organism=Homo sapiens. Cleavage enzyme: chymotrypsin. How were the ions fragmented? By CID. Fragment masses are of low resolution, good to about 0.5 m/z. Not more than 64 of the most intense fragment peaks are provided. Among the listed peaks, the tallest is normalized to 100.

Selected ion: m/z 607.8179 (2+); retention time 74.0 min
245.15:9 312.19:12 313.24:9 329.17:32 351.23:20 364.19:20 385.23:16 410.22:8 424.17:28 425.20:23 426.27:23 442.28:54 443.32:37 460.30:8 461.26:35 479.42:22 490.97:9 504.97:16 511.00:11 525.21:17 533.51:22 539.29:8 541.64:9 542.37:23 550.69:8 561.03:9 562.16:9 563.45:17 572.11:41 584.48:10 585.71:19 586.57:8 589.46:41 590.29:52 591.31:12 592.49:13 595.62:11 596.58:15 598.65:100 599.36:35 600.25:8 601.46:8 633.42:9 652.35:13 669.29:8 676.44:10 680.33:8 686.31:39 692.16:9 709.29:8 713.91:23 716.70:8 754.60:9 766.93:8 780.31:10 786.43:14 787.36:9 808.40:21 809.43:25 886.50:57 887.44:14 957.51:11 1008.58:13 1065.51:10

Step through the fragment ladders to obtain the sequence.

Charge 2+ and m/z 607.8179 put the neutral mass of the precursor at 1213.621 Da.

The y ions, taken from the C-terminus, build up from water plus a proton (19.018):
y? 563.45: +544.43 = a stretch that the mass alone does not identify
y? 676.44: +112.99 = L/I
y? 886.50: +210.06 = a gap that fits L/I + P (order open)
y? 957.51: +71.01 = A
The last y ion falls 257.12 short of MH+, which corresponds to a gap that fits A + W, or C(+57.02) + P, or E + K/Q, or R + T (order open)

b ladder, starting at 1.007 for a proton, read from the N-terminus:
b? 329.17: +328.16 = a stretch that the mass alone does not identify
b? 426.27: +97.10 = P
b? 539.29: +113.02 = L/I
b? 652.35: +113.06 = L/I
b? 780.31: +127.96 = K/Q
b? 1008.58: +228.27 = a gap that fits D + L/I, or E + V, or M + P, or N + N (order open)
b? 1065.51: +56.93 = G
Last b ion to MH+ minus water: 131.11 = M

Combined: [257.12 Da]APLL(K/Q)[228.27 Da]GM. These steps give only the mass of each gap. Leu and Ile weigh the same, so both are written L.

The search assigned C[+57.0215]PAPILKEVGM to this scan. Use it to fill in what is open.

- C[+57.0215]P: calculated 257.083, observed 257.12
- EV: calculated 228.111, observed 228.27
Calculated mass 1213.620 Da; observed 1213.621 Da.

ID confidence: 0.99
Annotated peaks:
329.17 b3+
426.27 b4+
479.42 y9++
539.29 b5+
563.45 y5+
598.65 prec-H2O++
652.35 b6+
676.44 y6+
780.31 b7+
886.50 y8+
887.44 y8+ isotope
957.51 y9+
1008.58 b9+
1065.51 b10+